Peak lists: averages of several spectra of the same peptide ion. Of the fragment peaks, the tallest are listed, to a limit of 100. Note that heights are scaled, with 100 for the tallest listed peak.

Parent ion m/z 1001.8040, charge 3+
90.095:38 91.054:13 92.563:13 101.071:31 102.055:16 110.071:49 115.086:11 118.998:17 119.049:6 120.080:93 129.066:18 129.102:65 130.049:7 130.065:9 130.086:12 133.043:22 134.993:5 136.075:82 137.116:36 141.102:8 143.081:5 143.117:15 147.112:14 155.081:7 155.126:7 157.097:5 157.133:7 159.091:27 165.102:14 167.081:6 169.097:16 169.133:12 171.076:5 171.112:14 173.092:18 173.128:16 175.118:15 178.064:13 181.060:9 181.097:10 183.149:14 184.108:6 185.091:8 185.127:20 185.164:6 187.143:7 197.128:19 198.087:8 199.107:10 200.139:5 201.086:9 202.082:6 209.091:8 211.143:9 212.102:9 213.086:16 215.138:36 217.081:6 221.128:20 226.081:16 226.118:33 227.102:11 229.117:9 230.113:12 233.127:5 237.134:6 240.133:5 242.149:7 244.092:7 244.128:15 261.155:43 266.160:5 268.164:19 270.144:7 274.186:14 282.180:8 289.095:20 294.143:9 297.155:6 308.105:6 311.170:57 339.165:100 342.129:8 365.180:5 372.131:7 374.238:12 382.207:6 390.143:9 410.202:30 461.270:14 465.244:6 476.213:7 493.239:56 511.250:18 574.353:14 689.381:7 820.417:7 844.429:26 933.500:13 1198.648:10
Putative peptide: Q(pyro)NLATFC(cam)QTWDDENVHKLMDLSINK, probability 99%
PTMs: cyclisation to pyroglutamate on Q1 and carbamidomethylation on C7 | Chemical formula: C130H199N35O43S2 | Calculated mass: 3002.3902 Da | Explained intensity: 46% | Bonds covered: 13 of 24 | Order not fixed by the main ion series: Q1-N2, F6-V15, H16-K17
Annotation: 101.071 -> imm Q, 102.055 -> imm E, 110.071 -> imm H, 120.080 -> imm F, 129.102 -> y1-H2O, 130.086 -> y1-NH3, 133.043 -> imm C(cam), 147.112 -> y1, 159.091 -> imm W, 198.087 -> a2, 226.081 -> b2, 244.128 -> y2-NH3, 261.155 -> y2, 311.170 -> a3, 339.165 -> b3, 372.131 -> int C(cam)QT-H2O, 374.238 -> y3, 382.207 -> a4, 390.143 -> int C(cam)QT, 410.202 -> b4, 461.270 -> y4, 493.239 -> b5-H2O, 511.250 -> b5, 574.353 -> y5, 689.381 -> y6, 820.417 -> y7, 933.500 -> y8, 1198.648 -> y10

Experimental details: Source organism: Escherichia coli. Fragmentation type: HCD.